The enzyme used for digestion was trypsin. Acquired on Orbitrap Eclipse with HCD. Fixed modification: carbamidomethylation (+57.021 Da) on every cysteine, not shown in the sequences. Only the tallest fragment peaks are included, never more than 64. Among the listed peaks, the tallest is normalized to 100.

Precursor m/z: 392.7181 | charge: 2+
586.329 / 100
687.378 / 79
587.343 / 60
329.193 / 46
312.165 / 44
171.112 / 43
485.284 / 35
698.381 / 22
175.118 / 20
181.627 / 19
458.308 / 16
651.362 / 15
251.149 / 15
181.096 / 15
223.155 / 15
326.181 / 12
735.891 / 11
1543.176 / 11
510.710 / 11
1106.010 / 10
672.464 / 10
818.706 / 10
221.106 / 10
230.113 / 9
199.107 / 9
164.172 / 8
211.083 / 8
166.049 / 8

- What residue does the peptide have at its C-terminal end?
  Arginine (R).

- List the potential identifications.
  1) PTTGVPGR | 0.99

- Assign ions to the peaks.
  {"171.112": "a2+", "175.118": "y1+", "181.096": "b2-H2O+", "199.107": "b2+", "312.165": "y3-NH3+", "329.193": "y3+", "485.284": "y5+", "586.329": "y6+", "687.378": "y7+"}

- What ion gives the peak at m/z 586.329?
  m/z 586.329 is assigned as y6+, that is, the last 6 residues (TGVPGR), charge 1+.

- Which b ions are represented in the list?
  b2.